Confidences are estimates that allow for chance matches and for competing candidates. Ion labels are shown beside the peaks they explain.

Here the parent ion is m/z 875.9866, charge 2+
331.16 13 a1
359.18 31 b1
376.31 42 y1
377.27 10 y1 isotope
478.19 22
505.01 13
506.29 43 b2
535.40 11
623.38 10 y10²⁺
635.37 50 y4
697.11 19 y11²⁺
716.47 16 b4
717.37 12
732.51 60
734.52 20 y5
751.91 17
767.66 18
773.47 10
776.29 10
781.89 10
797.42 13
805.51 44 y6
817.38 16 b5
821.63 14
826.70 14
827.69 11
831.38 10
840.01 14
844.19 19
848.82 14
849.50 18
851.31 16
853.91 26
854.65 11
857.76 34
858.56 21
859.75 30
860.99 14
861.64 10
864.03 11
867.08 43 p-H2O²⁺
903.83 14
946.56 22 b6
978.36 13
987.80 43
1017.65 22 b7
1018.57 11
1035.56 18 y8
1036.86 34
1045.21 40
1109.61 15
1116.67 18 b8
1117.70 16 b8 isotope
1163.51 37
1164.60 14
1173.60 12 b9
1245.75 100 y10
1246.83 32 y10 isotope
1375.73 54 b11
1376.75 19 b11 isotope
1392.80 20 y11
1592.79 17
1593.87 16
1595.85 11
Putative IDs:
1. (tmt)-EFPITEAVGSDK(tmt) (0.99)
Modified residues: a TMT 6/10/11-plex tag on the N-terminus and a TMT 6/10/11-plex tag on K12; Formula: C73[13C]8H129N15[15N]2O25; Intensity explained: 48%; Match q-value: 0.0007; Protein match: Mis18-binding protein 1 (MIS18BP1, Q6P0N0); Protein's organism: Homo sapiens; Observed mass: 1749.959 Da

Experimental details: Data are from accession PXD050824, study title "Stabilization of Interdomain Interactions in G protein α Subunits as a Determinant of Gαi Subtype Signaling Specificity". organism=Homo sapiens. The digesting enzyme was trypsin. Note that the data were acquired on Orbitrap Fusion with CID fragmentation. Low-resolution MS/MS; allow 0.5 m/z on fragment masses.